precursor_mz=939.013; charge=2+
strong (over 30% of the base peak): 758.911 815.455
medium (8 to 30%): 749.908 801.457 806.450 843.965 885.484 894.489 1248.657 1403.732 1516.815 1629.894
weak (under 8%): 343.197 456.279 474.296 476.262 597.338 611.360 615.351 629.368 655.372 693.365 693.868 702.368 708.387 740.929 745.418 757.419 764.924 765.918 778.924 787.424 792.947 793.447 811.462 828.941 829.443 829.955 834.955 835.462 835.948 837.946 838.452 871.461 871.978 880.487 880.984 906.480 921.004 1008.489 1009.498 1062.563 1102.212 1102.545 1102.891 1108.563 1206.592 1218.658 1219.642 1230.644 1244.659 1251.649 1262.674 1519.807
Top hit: LTMIGLPNPEHTVLIGTA - fairly confident
Modifications: none
Formula: C84H141N21O25S
Matched intensity: 69%
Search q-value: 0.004
Termini: one end was not made by the enzyme
Residues the ladder does not order: L1-L6, P7-E10, H11-V13
Assigned peaks: [(343.197, "y4-H2O"), (456.279, "y5-H2O"), (474.296, "y5"), (611.360, "b6-H2O"), (629.368, "b6"), (693.365, "b13-H2O++"), (693.868, "b13-H2O++ isotope"), (702.368, "b13++"), (749.908, "b14-H2O++"), (757.419, "y15-H2O++"), (758.911, "b14++"), (806.450, "b15-H2O++"), (811.462, "y8"), (815.455, "b15++"), (834.955, "b16-H2O++"), (835.462, "b16-H2O++ isotope"), (843.965, "b16++"), (885.484, "b17-H2O++"), (894.489, "b17++"), (1230.644, "y12-H2O"), (1248.657, "y12"), (1403.732, "b13"), (1516.815, "b14"), (1629.894, "b15")]

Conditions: Experimental condition: organism: acid mine drainage microbial community; material: biofilm; time: time point 0; setting: laboratory bioreactor, 40 °C, aerobic. The proteins had been digested by trypsin. Acquisition: CID on LTQ Orbitrap Velos.